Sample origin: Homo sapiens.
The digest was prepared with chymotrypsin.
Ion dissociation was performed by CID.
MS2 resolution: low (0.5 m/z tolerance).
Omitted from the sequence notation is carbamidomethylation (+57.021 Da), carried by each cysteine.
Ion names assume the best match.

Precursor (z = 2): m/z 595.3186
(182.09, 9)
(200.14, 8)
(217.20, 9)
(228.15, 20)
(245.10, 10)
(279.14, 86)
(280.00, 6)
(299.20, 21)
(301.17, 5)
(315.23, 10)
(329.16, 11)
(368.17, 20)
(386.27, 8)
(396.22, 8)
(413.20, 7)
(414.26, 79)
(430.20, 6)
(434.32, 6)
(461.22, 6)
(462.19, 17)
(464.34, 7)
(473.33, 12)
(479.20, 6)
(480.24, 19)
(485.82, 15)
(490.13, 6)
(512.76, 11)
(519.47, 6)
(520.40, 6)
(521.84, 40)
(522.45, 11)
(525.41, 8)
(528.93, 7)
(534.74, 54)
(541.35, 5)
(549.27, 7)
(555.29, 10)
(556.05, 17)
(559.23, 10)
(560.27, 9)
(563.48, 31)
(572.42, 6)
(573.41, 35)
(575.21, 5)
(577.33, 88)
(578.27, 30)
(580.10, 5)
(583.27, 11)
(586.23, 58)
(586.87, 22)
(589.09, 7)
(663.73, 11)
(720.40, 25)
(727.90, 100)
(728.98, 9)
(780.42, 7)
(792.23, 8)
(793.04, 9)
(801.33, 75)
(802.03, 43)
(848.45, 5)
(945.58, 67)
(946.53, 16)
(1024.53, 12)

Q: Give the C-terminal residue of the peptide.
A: Methionine [M].

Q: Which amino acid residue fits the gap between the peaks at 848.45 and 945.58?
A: With a residue mass of 97.05, proline (P) matches the gap of 97.13.

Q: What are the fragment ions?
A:
a2: 217.20
b2: 245.10
y2: 279.14
y8++: 473.33
y9-H2O++ or b9++: 512.76
y9++: 521.84
b5-H2O: 549.27
p-H2O++: 586.23
y6: 720.40
y7: 848.45
y8: 945.58
y8 isotope: 946.53
b9: 1024.53

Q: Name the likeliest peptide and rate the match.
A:
1. FPPKPKDTLM[+15.9949] - secure, 98%

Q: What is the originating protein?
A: Immunoglobulin gamma-1 heavy chain (P0DOX5), residues 245 to 254; the same sequence is also encoded elsewhere (other genes: 4).

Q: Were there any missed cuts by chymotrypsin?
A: The chain stayed uncut after L9, which makes 1.

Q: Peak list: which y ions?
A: y2, y6, y7, y8 and y9.